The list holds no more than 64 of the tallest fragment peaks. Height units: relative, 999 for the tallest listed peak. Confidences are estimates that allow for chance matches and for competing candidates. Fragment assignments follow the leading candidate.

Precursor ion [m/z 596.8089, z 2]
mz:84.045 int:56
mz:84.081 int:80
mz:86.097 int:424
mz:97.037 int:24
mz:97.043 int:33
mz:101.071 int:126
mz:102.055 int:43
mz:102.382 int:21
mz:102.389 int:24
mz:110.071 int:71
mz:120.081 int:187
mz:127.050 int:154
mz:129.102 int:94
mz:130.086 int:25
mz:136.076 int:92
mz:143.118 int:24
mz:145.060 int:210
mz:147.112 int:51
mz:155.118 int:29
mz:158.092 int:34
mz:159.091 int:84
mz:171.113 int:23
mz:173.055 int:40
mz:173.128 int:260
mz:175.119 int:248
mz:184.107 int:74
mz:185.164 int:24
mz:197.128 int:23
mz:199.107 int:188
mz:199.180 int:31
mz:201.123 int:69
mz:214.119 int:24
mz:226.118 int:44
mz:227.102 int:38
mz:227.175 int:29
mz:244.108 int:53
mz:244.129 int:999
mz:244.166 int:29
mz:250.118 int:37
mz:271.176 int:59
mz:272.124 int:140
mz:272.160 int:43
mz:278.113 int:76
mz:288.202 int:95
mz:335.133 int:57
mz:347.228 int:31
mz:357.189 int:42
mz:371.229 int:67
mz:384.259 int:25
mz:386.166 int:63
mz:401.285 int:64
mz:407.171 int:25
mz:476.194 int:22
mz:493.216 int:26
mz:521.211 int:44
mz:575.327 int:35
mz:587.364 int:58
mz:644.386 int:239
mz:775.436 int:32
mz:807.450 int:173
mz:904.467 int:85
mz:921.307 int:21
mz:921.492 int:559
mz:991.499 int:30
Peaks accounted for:
y1 +R	175.119
y2 +I	288.202
y3 +I	401.285
y4 +W	587.364
y5 +G	644.386
y6 +Y	807.450
y7 +N	921.492
b1 +[+57.0215]-D	173.055
b2 +V	272.124
b3 +N	386.166
y1-NH3	158.092
y2-NH3	271.176
y3-NH3	384.259
y7-NH3	904.467
a1	145.060
a2	244.129
int. II-CO	199.180
int. VN	214.119
int. II	227.175
int. GW	244.108
int. NY-CO	250.118
int. NY	278.113
int. NYG	335.133
int. GWI	357.189
int. YGW	407.171
int. NYGW	521.211
imm. L/I	86.097
imm. Y	136.076
imm. W	159.091
Call: [+57.0215]-DVNYGWIIR
Est. probability: 65%
Other possibilities: D[+57.0215]VNYGWIIR (25%)
Neutral mass: 1191.603 Da

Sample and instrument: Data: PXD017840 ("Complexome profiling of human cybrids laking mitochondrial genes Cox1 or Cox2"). Source species: Homo sapiens. Sample details: run type: fraction series; strain: 143B osteosarcoma-derived cybrid; genotype: lacking mitochondrial MT-CO1 (Cox1); extract: blue-native gel slice, in-gel tryptic digest; fraction: 31. Proteins were digested with trypsin. These are HCD spectra acquired on Q Exactive.